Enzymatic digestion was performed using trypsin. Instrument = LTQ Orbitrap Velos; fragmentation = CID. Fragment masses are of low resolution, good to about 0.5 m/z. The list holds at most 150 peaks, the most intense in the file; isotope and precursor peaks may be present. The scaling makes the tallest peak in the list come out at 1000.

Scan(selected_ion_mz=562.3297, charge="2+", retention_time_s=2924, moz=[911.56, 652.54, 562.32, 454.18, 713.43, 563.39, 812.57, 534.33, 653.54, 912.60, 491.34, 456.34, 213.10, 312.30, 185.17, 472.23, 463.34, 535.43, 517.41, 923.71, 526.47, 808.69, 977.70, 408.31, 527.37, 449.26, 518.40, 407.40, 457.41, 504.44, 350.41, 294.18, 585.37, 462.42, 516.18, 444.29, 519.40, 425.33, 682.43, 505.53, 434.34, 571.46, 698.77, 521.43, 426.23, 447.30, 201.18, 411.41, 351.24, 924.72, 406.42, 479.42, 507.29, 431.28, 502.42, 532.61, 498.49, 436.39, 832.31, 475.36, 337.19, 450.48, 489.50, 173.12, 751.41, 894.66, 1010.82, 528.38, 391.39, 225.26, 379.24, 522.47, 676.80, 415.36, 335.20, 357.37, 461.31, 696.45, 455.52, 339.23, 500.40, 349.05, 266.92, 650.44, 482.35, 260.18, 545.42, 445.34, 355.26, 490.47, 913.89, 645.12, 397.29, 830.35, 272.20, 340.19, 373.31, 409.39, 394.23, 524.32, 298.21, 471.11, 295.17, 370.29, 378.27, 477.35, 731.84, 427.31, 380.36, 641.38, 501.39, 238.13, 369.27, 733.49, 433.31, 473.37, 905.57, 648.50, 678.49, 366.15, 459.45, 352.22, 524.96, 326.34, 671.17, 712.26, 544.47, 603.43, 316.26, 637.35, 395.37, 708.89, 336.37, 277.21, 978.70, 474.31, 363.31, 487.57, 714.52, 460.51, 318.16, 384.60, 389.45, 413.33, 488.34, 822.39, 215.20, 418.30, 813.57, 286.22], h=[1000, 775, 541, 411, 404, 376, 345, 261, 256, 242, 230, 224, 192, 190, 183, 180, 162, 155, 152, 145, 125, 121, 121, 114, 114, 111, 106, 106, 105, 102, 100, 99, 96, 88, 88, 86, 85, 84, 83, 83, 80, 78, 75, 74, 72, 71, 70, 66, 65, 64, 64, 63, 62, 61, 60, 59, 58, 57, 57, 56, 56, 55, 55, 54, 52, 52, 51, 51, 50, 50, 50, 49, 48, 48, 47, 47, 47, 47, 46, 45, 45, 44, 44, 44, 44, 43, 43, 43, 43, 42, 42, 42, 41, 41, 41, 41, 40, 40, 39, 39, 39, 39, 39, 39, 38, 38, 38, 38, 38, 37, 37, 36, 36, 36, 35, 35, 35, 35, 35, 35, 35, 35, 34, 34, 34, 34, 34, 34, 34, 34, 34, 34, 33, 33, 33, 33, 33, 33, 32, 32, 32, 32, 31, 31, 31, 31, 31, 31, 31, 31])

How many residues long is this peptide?
The peptide is 9 residues long.

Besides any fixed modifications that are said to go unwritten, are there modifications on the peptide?
No, nothing to report.

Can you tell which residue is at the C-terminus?
Residue: lysine (K).

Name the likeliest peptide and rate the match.
IVVVQQYFK (very high, 99%)

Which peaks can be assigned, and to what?
585.37 y4+ | 713.43 y5+ | 812.57 y6+ | 911.56 y7+ | 456.34 y7++ | 213.10 b2+ | 312.30 b3+ | 411.41 b4+ | 977.70 b8+ | 521.43 b5-H2O+ | 650.44 b6-NH3+ | 185.17 a2+ | 294.18 y2+ or b3-H2O+ | 714.52 y5+ isotope | 912.60 y7+ isotope | 978.70 b8+ isotope

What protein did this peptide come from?
Ubiquitin carboxyl-terminal hydrolase 15 (UBP15, P50101), residues 1119 to 1127.

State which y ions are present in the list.
y4, y5, y6 and y7.